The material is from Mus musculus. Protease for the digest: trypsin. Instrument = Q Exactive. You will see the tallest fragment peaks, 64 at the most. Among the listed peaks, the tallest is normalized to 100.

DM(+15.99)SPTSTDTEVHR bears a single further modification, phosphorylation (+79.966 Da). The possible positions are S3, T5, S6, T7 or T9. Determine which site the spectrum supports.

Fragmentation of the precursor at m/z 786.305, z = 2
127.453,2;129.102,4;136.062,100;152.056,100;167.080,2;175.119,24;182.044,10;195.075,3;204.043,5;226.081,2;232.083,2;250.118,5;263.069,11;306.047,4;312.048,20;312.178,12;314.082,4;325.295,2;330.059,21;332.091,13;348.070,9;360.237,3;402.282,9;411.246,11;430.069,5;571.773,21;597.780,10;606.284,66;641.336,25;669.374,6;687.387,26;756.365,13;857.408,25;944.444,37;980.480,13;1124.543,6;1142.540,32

S3 fits b3+ at 430.069, y10++ at 571.773 and y10+ at 1142.540; the alternative, T5, fails to. Compatible with y10++ at 571.773, y8+ at 944.444 and y10+ at 1142.540: S3. Not compatible: S6. On the basis of y7+ at 857.408, y8+ at 944.444 and y10+ at 1142.540, the site that fits is S3, not T7. Assigned site S3: DM(+15.99)S(+79.97)PTSTDTEVHR.

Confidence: confident, 99%
Annotated peaks: 606.284 = y11-H3PO4++; 944.444 = y8+; 1142.540 = y10+; 857.408 = y7+; 641.336 = y5+; 175.119 = y1+; 571.773 = y10++; 756.365 = y6+; 332.091 = b3-H3PO4+; 312.178 = y2+; 263.069 = b2+; 411.246 = y3+; 430.069 = b3+